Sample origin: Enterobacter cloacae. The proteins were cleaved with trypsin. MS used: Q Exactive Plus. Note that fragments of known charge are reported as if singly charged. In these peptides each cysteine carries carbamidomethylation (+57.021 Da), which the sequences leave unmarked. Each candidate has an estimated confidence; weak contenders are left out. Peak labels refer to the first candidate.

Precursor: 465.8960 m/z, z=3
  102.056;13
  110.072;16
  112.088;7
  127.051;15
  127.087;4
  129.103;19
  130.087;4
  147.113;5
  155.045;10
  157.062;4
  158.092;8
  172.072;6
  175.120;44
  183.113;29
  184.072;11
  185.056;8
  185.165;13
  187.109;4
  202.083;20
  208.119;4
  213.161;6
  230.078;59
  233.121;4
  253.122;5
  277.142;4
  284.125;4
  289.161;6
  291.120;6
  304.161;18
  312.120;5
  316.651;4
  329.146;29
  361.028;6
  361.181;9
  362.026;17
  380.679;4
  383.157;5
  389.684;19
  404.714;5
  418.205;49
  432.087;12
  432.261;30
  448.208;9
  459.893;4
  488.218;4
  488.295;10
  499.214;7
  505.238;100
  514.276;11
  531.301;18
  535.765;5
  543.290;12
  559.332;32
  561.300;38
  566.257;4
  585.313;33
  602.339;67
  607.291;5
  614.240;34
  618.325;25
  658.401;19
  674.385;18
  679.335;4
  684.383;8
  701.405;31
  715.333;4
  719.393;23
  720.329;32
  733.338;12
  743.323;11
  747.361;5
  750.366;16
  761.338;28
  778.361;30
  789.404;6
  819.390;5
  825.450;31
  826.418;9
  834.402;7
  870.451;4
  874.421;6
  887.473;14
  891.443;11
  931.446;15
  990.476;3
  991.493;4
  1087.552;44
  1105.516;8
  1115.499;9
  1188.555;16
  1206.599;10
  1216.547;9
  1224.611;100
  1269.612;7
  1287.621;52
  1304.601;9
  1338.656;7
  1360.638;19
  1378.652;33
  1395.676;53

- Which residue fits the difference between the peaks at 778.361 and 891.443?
  The gap equals 113.082 and corresponds to leucine or isoleucine (L/I), which has a residue mass of 113.084.

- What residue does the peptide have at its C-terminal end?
  That is arginine (R).

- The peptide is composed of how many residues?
  Length: 13 residues.

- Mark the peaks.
  1224.611 is y11 | 505.238 is y5 | 1395.676 is precursor | 418.205 is y4 | 175.120 is y1 | 1087.552 is y10 | 778.361 is b7 | 761.338 is b7-NH3 | 618.325 is y6 | 202.083 is internal SGG | 389.684 is b7 2+ | 304.161 is y2 | 750.366 is a7 | 110.072 is Imm-H | 931.446 is y9 | 102.056 is Imm-E | 184.072 is internal SGG-H2O | 891.443 is b8 | 1206.599 is y11-H2O | 155.045 is b2-NH3 | 361.181 is y3 | 448.208 is b4-NH3 | 158.092 is y1-NH3 | 834.402 is y8 | 1338.656 is y12 | 112.088 is Imm-R-NH3 | 172.072 is b2 | 291.120 is b3-H2O | 874.421 is b8-NH3 | 253.122 is y5 2+ | 747.361 is y7 | 535.765 is y10-NH3 2+ | 459.893 is precursor-H2O 3+ | 380.679 is b7-H2O 2+ | 488.218 is y5-NH3 | 233.121 is b4 2+ | 316.651 is b6-NH3 2+

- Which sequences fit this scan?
  GNHRPSELSGGER [0.99]

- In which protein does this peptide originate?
  Lipoprotein-releasing system ATP-binding protein LolD (lolD, A0A6S5JWC8), residues 139 to 151 (other genes whose proteins hold it: 1).

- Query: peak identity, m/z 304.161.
  At m/z 304.161 the ion is y2, which denotes the last 2 residues (ER), charge 1+.

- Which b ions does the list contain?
  b2, b4, b7 and b8.

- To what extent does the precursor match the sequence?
  m/z (calc) = 465.8956; error = +0.8 ppm.